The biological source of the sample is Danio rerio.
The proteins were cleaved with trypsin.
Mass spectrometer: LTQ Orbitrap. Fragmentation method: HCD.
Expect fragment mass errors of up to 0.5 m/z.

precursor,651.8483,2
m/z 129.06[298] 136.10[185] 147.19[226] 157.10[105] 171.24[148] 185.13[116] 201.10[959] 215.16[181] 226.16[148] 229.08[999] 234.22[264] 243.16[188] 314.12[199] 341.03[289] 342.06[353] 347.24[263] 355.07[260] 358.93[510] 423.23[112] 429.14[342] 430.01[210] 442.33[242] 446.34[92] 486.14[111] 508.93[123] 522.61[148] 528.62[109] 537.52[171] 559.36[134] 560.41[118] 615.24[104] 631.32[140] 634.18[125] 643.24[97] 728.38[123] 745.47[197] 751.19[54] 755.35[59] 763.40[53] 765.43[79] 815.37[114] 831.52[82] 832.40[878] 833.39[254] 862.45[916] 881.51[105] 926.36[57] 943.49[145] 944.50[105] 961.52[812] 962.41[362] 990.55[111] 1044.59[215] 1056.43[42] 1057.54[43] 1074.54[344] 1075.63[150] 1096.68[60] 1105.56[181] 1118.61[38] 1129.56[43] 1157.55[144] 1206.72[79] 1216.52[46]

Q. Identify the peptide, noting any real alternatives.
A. DLLESNANVISK, 99%

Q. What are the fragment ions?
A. y1-H2O 129.06 | y1 147.19 | a2 201.10 | b2 229.08 | y2 234.22 | a3 314.12 | b3 342.06 | y3 347.24 | y4 446.34 | y6 631.32 | y7-NH3 728.38 | y7 745.47 | y8-NH3 815.37 | y8 832.40 | y8 M+1 833.39 | y9-H2O 943.49 | y9-H2O M+1 944.50 | y9 961.52 | y9 M+1 962.41 | y10-H2O 1056.43 | y10-NH3 1057.54 | y10 1074.54 | y10 M+1 1075.63